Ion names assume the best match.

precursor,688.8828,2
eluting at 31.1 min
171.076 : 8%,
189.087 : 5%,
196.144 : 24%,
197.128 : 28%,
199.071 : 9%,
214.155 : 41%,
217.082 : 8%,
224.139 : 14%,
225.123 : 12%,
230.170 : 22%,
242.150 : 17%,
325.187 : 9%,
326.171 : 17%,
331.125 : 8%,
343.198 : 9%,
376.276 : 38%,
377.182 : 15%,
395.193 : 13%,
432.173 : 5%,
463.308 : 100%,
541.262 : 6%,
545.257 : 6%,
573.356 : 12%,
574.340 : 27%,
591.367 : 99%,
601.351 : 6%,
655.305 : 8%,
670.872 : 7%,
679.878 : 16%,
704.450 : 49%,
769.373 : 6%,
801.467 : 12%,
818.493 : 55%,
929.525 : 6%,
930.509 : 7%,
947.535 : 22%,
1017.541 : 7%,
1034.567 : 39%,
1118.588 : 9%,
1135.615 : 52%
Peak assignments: 171.076 internal-TS-H2O; 189.087 internal-TS; 199.071 internal-SE-H2O; 214.155 a2; 217.082 internal-SE; 224.139 b2-H2O; 225.123 b2-NH3; 230.170 whole tag; 242.150 b2; 325.187 b3-H2O; 326.171 b3-NH3; 331.125 internal-SEN; 343.198 b3; 376.276 y1; 432.173 internal-TSEN; 463.308 y2; 541.262 b5-H2O; 573.356 y3-H2O; 574.340 y3-NH3; 591.367 y3; 655.305 b6-H2O; 679.878 p-H2O^2; 704.450 y4; 769.373 b7-NH3; 801.467 y5-NH3; 818.493 y5; 929.525 y6-H2O; 930.509 y6-NH3; 947.535 y6; 1017.541 y7-NH3; 1034.567 y7; 1118.588 y8-NH3; 1135.615 y8
Likeliest peptide: QLTSENLQSK(+229.16) [confident]
Modified residues: a TMT 6/10/11-plex tag on K10
Formula: C55[13C]4H102N15[15N]O21
Calculated mass: 1375.7510 Da
Matched intensity: 88%
Cleavages seen: 8 of 9
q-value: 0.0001

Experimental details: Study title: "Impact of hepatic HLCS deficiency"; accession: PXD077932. The sample is from Mus musculus. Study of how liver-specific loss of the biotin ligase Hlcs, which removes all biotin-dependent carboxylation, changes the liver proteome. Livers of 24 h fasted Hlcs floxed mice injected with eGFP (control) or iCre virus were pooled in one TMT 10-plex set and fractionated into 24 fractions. Recorded for this sample: run type: fraction series; material: liver; genotype: Hlcs floxed; time: 24 h fasted; tmt mix: eGFP-injected control and iCre-injected Hlcs liver knockout; fraction: 9. The digest was prepared with trypsin. The fragmentation method was HCD, and the measurements were made on Orbitrap Fusion Lumos.